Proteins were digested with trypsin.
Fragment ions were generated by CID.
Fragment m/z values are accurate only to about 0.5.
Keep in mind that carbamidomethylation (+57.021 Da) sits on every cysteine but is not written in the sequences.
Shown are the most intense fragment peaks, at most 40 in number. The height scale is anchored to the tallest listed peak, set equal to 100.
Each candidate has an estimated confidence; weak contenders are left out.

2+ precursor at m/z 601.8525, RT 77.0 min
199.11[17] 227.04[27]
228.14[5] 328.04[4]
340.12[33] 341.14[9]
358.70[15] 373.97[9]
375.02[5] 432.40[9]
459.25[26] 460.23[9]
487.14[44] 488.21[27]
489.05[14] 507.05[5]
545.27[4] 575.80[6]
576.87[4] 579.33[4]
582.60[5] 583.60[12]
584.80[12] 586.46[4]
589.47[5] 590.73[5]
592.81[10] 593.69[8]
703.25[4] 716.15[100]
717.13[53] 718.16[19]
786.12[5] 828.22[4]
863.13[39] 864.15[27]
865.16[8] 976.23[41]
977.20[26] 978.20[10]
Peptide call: LLLFPIMEAR
Confidence: 99%
Other possibilities: none
Elemental formula: C57H95N13O13S
Calculated mass: 1201.6893 Da
Precursor mass error: +1.0 ppm
Intensity explained: 71%
Bond coverage: 5 of 9
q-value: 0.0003
Annotated peaks:
199.11[17](a2) 227.04[27](b2)
228.14[5](n/a) 328.04[4](n/a)
340.12[33](b3) 341.14[9](n/a)
358.70[15](y6 2+) 373.97[9](n/a)
375.02[5](n/a) 432.40[9](y7 2+)
459.25[26](a4) 460.23[9](n/a)
487.14[44](b4) 488.21[27](n/a)
489.05[14](n/a) 507.05[5](n/a)
545.27[4](y9 2+) 575.80[6](n/a)
576.87[4](n/a) 579.33[4](n/a)
582.60[5](n/a) 583.60[12](n/a)
584.80[12](n/a) 586.46[4](n/a)
589.47[5](n/a) 590.73[5](n/a)
592.81[10](prec-H2O 2+) 593.69[8](n/a)
703.25[4](n/a) 716.15[100](y6)
717.13[53](y6 isotope) 718.16[19](n/a)
786.12[5](n/a) 828.22[4](b7)
863.13[39](y7) 864.15[27](y7 isotope)
865.16[8](n/a) 976.23[41](y8)
977.20[26](y8 isotope) 978.20[10](n/a)